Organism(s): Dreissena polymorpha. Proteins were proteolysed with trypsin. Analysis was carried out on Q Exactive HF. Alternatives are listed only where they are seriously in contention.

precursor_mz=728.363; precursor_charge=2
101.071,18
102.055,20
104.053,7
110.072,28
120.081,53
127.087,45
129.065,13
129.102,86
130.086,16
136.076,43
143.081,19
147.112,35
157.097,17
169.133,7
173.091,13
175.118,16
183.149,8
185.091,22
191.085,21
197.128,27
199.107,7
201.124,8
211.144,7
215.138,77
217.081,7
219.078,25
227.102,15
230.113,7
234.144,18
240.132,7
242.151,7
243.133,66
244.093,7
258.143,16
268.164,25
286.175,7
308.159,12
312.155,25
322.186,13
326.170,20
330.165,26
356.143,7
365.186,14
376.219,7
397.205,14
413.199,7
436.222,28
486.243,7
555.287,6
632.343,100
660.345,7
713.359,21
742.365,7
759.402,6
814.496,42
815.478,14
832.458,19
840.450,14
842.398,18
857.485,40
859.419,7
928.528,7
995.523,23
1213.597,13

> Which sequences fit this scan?
LESMYSIPVAMSK (99%)

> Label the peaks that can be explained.
102.055 = imm. E; 104.053 = imm. M; 129.102 = y1-H2O; 130.086 = y1-NH3; 136.076 = imm. Y; 147.112 = y1; 215.138 = a2; 234.144 = y2; 243.133 = b2; 268.164 = int(PVA); 308.159 = y6-NH3++; 312.155 = b3-H2O; 330.165 = b3; 365.186 = y3; 436.222 = y4; 632.343 = y6; 832.458 = y8; 995.523 = y9; 1213.597 = y11

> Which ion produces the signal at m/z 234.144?
Identity of m/z 234.144: y2 - the last 2 residues (SK), charge 1+.

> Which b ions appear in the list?
b2 and b3.